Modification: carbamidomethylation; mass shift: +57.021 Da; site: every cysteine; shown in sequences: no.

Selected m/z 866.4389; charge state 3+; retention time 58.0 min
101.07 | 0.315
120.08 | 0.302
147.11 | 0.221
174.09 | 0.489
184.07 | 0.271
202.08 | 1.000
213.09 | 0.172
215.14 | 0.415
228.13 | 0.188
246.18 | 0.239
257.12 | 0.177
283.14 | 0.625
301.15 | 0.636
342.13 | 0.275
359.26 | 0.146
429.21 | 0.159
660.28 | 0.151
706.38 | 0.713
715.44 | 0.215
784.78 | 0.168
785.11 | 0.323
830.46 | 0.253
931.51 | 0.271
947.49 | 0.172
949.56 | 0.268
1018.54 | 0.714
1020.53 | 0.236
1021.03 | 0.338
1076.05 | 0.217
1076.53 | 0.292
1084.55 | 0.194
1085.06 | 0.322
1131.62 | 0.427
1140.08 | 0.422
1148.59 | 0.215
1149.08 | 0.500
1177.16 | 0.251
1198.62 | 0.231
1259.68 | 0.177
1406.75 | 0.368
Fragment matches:
b2: 202.08
y9: 1018.54
b3: 301.15
b3-H2O: 283.14
y19++ 13C: 1149.08
a2: 174.09
y10: 1131.62
y19-NH3++: 1140.08
y12: 1406.75
y17++ 13C: 1021.03
y18++ 13C: 1085.06
imm(Q): 101.07
imm(F): 120.08
y8: 931.51
b2-H2O: 184.07
y7: 830.46
y2: 246.18
y17++: 1020.53
y1: 147.11
y18-NH3++: 1076.05
y6: 715.44
y19++: 1148.59
y18++: 1084.55
internal-VQ: 228.13
internal-QQ: 257.12
y11: 1259.68
b4: 429.21
y3: 359.26
Peptide call: NSVQQFYSHVFQISTDLQDLVK at M+1, 90%
Calculated mass: 2595.2969 Da
Species: Homo sapiens
Measured neutral mass: 2596.295 Da (M+1 peak)
Stretches of unproven order: N1-S2, F6-V10, L17-D19

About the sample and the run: The sample originates from Homo sapiens. Proteolytic enzyme: trypsin. Fragmentation used: HCD.